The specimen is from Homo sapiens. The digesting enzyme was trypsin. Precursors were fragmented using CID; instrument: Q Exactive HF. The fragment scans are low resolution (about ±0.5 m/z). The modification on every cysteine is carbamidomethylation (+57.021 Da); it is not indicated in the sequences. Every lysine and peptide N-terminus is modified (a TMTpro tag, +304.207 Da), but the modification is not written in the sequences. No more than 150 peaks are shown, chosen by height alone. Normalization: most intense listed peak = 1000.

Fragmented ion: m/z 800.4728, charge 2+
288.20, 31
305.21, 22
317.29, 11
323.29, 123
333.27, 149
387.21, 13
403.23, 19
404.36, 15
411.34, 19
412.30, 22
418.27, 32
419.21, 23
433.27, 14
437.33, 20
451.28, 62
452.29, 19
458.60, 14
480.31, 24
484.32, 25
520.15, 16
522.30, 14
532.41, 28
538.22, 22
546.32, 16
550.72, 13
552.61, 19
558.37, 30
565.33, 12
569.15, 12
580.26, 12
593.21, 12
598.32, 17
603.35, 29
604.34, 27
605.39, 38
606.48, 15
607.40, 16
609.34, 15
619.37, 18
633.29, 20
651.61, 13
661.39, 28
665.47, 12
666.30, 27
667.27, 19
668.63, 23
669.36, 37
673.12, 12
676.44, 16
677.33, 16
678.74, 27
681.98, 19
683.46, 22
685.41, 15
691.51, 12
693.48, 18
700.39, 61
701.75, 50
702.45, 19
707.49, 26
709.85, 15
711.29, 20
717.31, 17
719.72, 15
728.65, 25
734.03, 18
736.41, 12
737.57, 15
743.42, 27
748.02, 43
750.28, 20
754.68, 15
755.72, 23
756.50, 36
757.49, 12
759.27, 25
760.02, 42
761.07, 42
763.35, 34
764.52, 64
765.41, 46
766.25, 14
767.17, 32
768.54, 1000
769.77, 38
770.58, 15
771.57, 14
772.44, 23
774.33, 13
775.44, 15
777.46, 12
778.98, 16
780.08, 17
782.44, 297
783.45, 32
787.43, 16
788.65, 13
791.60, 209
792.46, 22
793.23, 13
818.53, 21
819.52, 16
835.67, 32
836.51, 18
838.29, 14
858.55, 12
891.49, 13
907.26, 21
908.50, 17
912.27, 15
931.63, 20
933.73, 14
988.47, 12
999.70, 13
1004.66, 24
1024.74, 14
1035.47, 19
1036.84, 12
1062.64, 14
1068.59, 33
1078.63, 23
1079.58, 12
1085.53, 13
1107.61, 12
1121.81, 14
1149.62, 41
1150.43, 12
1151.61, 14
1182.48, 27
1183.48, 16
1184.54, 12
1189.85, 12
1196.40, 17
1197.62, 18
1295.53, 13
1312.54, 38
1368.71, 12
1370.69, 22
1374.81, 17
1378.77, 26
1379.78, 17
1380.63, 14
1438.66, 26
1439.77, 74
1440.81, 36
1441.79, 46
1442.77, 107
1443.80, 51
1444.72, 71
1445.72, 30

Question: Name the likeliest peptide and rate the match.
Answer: NIANTLM[+15.9949]AK (near certain)

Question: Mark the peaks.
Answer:
451.28 → y1
452.29 → y1 isotope
532.41 → b2
603.35 → b3
669.36 → y3
700.39 → b4-NH3
782.44 → y4
783.45 → y4 isotope
791.60 → precursor-H2O++
818.53 → b5
931.63 → b6
1068.59 → y7
1078.63 → b7
1079.58 → b7 isotope
1149.62 → b8
1150.43 → b8 isotope

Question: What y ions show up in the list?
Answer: y1, y3, y4 and y7.